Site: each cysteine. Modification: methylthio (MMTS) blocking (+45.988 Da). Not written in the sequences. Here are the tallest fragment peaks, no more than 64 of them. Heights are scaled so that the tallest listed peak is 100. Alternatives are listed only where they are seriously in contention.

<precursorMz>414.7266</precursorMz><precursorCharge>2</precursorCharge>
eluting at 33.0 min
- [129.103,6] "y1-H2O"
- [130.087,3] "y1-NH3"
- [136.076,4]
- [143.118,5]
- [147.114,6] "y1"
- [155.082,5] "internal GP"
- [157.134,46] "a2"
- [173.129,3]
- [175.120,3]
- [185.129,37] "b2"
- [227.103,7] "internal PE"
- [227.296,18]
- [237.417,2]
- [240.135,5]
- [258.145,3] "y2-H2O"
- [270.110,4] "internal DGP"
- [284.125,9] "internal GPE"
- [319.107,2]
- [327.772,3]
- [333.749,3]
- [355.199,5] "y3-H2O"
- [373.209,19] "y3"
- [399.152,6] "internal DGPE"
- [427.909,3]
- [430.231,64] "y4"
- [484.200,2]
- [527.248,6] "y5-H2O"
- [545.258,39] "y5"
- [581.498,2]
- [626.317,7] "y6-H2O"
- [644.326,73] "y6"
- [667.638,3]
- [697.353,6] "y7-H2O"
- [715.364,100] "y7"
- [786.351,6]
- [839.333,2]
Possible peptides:
1. IAVDGPEK - 99%
PTMs: none; Formula: C36H61N9O13; Theoretical neutral mass: 827.4389 Da; Mass error: -0.3 ppm; Share of listed intensity explained: 87%; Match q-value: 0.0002; Precursor neutral mass: 827.439 Da; Order not fixed by the main ion series: P6-E7

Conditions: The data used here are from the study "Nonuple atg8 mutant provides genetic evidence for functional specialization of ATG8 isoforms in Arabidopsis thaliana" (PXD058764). The sample was sourced from Arabidopsis thaliana. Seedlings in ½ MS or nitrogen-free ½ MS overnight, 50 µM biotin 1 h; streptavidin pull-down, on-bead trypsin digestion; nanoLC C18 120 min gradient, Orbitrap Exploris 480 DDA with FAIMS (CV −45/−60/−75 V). Conditions of this sample: strain: Col-0; material: seedlings, 7-day-old; extract: streptavidin pull-down of biotinylated proteins, on-bead trypsin digest. The peptides result from digestion with trypsin. Spectra were recorded on Orbitrap Exploris 480 using HCD fragmentation.